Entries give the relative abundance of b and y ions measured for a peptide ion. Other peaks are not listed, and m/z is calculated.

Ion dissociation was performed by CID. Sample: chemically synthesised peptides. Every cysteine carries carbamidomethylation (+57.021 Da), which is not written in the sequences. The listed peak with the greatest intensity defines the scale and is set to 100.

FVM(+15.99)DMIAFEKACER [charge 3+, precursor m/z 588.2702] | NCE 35
175.119 1 y1
232.600 1 y3^2+
247.144 5 b2
268.118 1 y4^2+
304.162 1 y2
332.166 1 y5^2+
394.180 3 b3
396.687 1 y6^2+
464.192 1 y3
470.221 2 y7^2+
505.740 3 y8^2+
509.206 1 b4
535.229 2 y4
562.282 5 y9^2+
614.791 1 b10^2+
627.802 6 y10^2+
640.247 1 b5
650.309 3 b11^2+
663.324 1 y5
685.316 20 y11^2+
730.325 1 b12^2+
753.331 1 b6
758.833 100 y12^2+
792.367 1 y6
794.846 1 b13^2+
808.367 7 y13^2+
824.368 1 b7
939.435 1 y7
971.437 1 b8
1010.472 1 y8
1100.479 1 b9
1123.556 1 y9
1254.597 1 y10

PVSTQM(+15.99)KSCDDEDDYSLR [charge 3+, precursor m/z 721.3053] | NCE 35
284.160 2 b3
288.203 1 y2
327.166 1 y5^2+
375.235 2 y3
385.208 1 b4
438.218 1 b8^2+
449.201 1 y7^2+
513.267 2 b5
518.234 1 b9^2+
538.298 13 y4
564.228 1 y9^2+
575.747 7 b10^2+
633.260 8 b11^2+
644.243 2 y10^2+
653.325 9 y5
660.302 2 b6
687.759 1 y11^2+
697.782 2 b12^2+
751.807 4 y12^2+
755.295 6 b13^2+
768.352 9 y6
788.397 2 b7
812.809 9 b14^2+
825.325 7 y13^2+
875.429 1 b8
889.354 2 y14^2+
894.340 1 b15^2+
897.395 8 y7
937.856 1 b16^2+
939.878 11 y15^2+
983.394 100 y16^2+
994.398 1 b17^2+
1012.422 8 y8
1032.928 8 y17^2+
1035.460 1 b9
1127.449 3 y9
1150.487 1 b10
1265.514 1 b11
1287.479 2 y10
1374.511 3 y11
1394.556 1 b12
1502.606 1 y12
1624.610 1 b14

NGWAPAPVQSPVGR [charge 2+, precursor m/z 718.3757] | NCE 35
232.140 1 y2
331.209 1 y3
358.151 33 b3
420.240 4 y8^2+
428.262 4 y4
429.188 34 b4
455.759 1 y9^2+
504.285 9 y10^2+
515.294 5 y5
526.241 1 b5
539.804 10 y11^2+
597.278 4 b6
632.844 3 y12^2+
643.352 5 y6
661.354 4 y13^2+
694.331 1 b7
742.421 1 y7
793.399 1 b8
839.473 21 y8
910.510 3 y9
921.458 3 b9
1007.563 100 y10
1008.490 21 b10
1078.600 34 y11
1105.542 1 b11
1204.611 2 b12
1261.632 2 b13

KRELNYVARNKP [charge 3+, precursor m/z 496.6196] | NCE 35
143.105 1 b2^2+
244.166 1 y2
264.169 1 b4^2+
285.203 1 b2
293.177 1 y5^2+
321.190 1 b5^2+
342.711 1 y6^2+
358.208 1 y3
402.722 4 b6^2+
414.246 2 b3
424.243 2 y7^2+
452.256 9 b7^2+
481.264 6 y8^2+
487.775 23 b8^2+
514.310 2 y4
527.330 1 b4
537.806 2 y9^2+
565.825 4 b9^2+
585.347 11 y5
602.328 1 y10^2+
622.847 5 b10^2+
641.373 2 b5
680.378 6 y11^2+
684.415 3 y6
686.894 100 b11^2+
804.436 1 b6
847.478 1 y7
903.505 1 b7
961.521 1 y8
974.542 1 b8
1244.686 1 b10

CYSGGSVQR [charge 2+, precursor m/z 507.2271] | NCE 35
175.119 12 y1
245.143 1 y4^2+
273.653 2 y5^2+
302.164 3 y6^2+
303.178 8 y2
324.101 32 b2
345.680 2 y7^2+
402.246 8 y3
411.133 39 b3
427.212 4 y8^2+
468.155 7 b4
489.278 82 y4
546.299 16 y5
603.321 56 y6
612.208 2 b6
690.353 100 y7
711.277 5 b7
839.335 8 b8
853.416 2 y8

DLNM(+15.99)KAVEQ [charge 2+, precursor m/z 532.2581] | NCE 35
229.118 6 b2
276.119 26 y2
309.649 1 b5^2+
343.161 7 b3
345.168 1 b6^2+
361.181 1 y6^2+
375.187 8 y3
394.702 1 b7^2+
418.203 57 y7^2+
446.225 5 y4
459.223 10 b8^2+
474.745 5 y8^2+
490.197 9 b4
574.320 12 y5
618.292 5 b5
689.329 16 b6
721.355 8 y6
788.397 100 b7
835.398 23 y7
917.440 79 b8
948.482 1 y8

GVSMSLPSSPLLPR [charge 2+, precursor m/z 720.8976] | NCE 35
244.129 1 b3
272.172 5 y2
375.170 1 b4
385.232 2 y7^2+
385.256 2 y3
433.758 1 y8^2+
462.202 1 b5
490.300 1 y9^2+
498.340 1 y4
575.286 19 b6
595.393 10 y5
599.337 1 y11^2+
642.853 4 y12^2+
672.339 1 b7
682.425 5 y6
692.387 1 y13^2+
759.371 2 b8
769.457 2 y7
846.403 6 b9
866.509 100 y8
943.455 1 b10
979.594 7 y9
1056.539 3 b11
1066.625 11 y10
1169.623 11 b12
1197.666 1 y11
1266.676 1 b13
1284.698 1 y12

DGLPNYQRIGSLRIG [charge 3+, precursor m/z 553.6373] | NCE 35
173.056 1 b2
173.116 1 y3^2+
189.123 1 y2
273.174 1 y5^2+
286.140 6 b3
301.685 1 y6^2+
345.224 1 y3
358.227 1 y7^2+
383.193 1 b4
436.277 1 y8^2+
458.309 1 y4
472.733 1 b8^2+
497.235 2 b5
500.307 2 y9^2+
529.275 1 b9^2+
545.341 1 y5
581.838 1 y10^2+
601.302 1 b11^2+
602.362 2 y6
638.860 1 y11^2+
657.844 1 b12^2+
660.299 1 b6
687.386 100 y12^2+
715.446 1 y7
735.894 1 b13^2+
743.928 1 y13^2+
772.439 1 y14^2+
788.357 1 b7
792.436 1 b14^2+
871.547 1 y8
944.458 1 b8
999.606 1 y9
1114.564 1 b10

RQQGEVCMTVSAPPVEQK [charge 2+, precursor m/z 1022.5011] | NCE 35
404.214 2 y3
413.226 1 b3
470.247 6 b4
503.282 1 y4
528.290 1 y10^2+
545.742 1 b9^2+
593.810 1 y11^2+
595.276 1 b10^2+
599.290 6 b5
600.335 5 y5
638.792 1 b11^2+
674.311 1 b12^2+
697.388 75 y6
698.358 17 b6
723.360 1 y13^2+
768.425 8 y7
771.364 1 b14^2+
816.392 1 y15^2+
820.898 1 b15^2+
855.457 12 y8
858.389 3 b7
880.421 2 y16^2+
885.419 1 b16^2+
944.451 1 y17^2+
949.448 3 b17^2+
954.525 4 y9
989.429 10 b8
1055.573 4 y10
1090.477 6 b9
1186.614 2 y11
1189.545 19 b10
1276.577 12 b11
1347.614 100 b12
1444.667 5 b13
1445.713 5 y13
1574.755 1 y14
1631.777 1 y15
1640.788 7 b15
1769.831 10 b16

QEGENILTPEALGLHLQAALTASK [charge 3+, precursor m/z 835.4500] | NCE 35
258.108 1 b2
305.182 1 y3
315.130 1 b3
331.198 1 y7^2+
395.227 1 y8^2+
406.230 2 y4
444.173 2 b4
519.314 1 y5
520.298 5 y10^2+
558.215 1 b5
576.840 1 y11^2+
590.351 2 y6
605.351 5 y12^2+
661.388 5 y7
661.893 5 y13^2+
671.299 3 b6
697.412 5 y14^2+
761.933 3 y15^2+
784.384 4 b7
789.446 8 y8
801.910 3 b15^2+
810.459 76 y16^2+
858.452 1 b16^2+
860.983 36 y17^2+
885.431 2 b8
902.531 7 y9
917.525 100 y18^2+
922.481 1 b17^2+
974.067 18 y19^2+
982.484 1 b9
993.518 3 b19^2+
1031.089 22 y20^2+
1039.589 9 y10
1050.060 1 b20^2+
1095.610 5 y21^2+
1100.584 1 b21^2+
1111.527 1 b10
1124.121 28 y22^2+
1136.103 1 b22^2+
1152.674 3 y11
1179.619 4 b23^2+
1182.564 1 b11
1188.642 2 y23^2+
1209.695 5 y12
1295.648 1 b12
1322.779 1 y13
1352.669 1 b13
1393.816 1 y14
1522.859 1 y15
1619.911 1 y16
1720.959 1 y17
1843.955 1 b17

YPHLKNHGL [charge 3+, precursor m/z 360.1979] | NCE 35
132.102 1 y1
189.123 3 y2
199.595 1 b3^2+
220.616 1 y4^2+
256.137 1 b4^2+
261.123 7 b2
284.664 1 y5^2+
320.184 1 b5^2+
326.182 1 y3
341.206 5 y6^2+
377.206 1 b6^2+
398.182 2 b3
409.735 18 y7^2+
440.225 2 y4
445.735 3 b7^2+
458.262 100 y8^2+
474.246 9 b8^2+
511.266 1 b4
568.320 1 y5
639.361 1 b5
681.404 2 y6
818.463 1 y7

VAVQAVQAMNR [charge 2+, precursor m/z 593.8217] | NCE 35
171.113 4 b2
175.119 4 y1
270.181 16 b3
289.162 33 y2
310.153 2 y5^2+
395.205 1 y7^2+
398.240 20 b4
420.202 48 y3
459.235 21 y8^2+
469.277 52 b5
491.239 81 y4
508.769 98 y9^2+
544.287 6 y10^2+
568.345 57 b6
619.298 100 y5
696.404 33 b7
718.366 90 y6
767.441 25 b8
789.404 81 y7
898.482 25 b9
917.462 53 y8
1012.524 12 b10
1016.531 9 y9
1087.568 2 y10

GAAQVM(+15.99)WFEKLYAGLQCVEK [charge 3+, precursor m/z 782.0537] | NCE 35
276.155 6 y2
328.162 2 b4
332.160 1 y5^2+
375.224 4 y3
417.213 2 y7^2+
427.230 5 b5
452.731 5 y8^2+
534.263 5 y9^2+
535.254 39 y4
574.265 9 b6
582.779 19 b10^2+
639.321 38 b11^2+
654.853 6 y11^2+
663.313 32 y5
719.374 5 y12^2+
720.853 67 b12^2+
756.371 86 b13^2+
760.345 16 b7
776.397 15 y6
833.419 100 y7
841.424 40 b15^2+
885.948 8 y14^2+
904.456 73 y8
905.453 71 b16^2+
907.413 11 b8
959.466 13 y15^2+
985.469 6 b17^2+
1009.000 7 y16^2+
1035.003 27 b18^2+
1036.456 31 b9
1067.519 27 y9
1108.548 3 y18^2+
1144.066 1 y19^2+
1164.551 6 b10
1180.603 1 y10
1277.635 7 b11
1308.698 1 y11
1437.741 1 y12
1440.698 5 b12
1511.735 1 b13
1568.757 1 b14
1681.841 1 b15

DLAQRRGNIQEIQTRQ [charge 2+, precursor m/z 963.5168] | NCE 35
300.155 1 b3
303.178 1 y2
404.225 1 y3
428.214 1 b4
456.244 1 b8^2+
508.280 1 y8^2+
532.284 1 y4
565.302 1 y9^2+
584.315 1 b5
641.337 1 b11^2+
645.368 5 y5
671.863 2 y11^2+
697.879 1 b12^2+
740.416 2 b6
749.914 3 y12^2+
761.908 2 b13^2+
774.410 1 y6
797.438 1 b7
812.432 15 b14^2+
849.461 2 y14^2+
890.482 100 b15^2+
902.469 2 y7
906.003 59 y15^2+
911.481 5 b8
1015.553 1 y8
1024.565 1 b9
1129.596 1 y9
1152.623 2 b10
1186.617 5 y10
1281.666 3 b11
1342.719 2 y11
1394.750 1 b12
1522.808 1 b13
1623.856 1 b14
1779.957 1 b15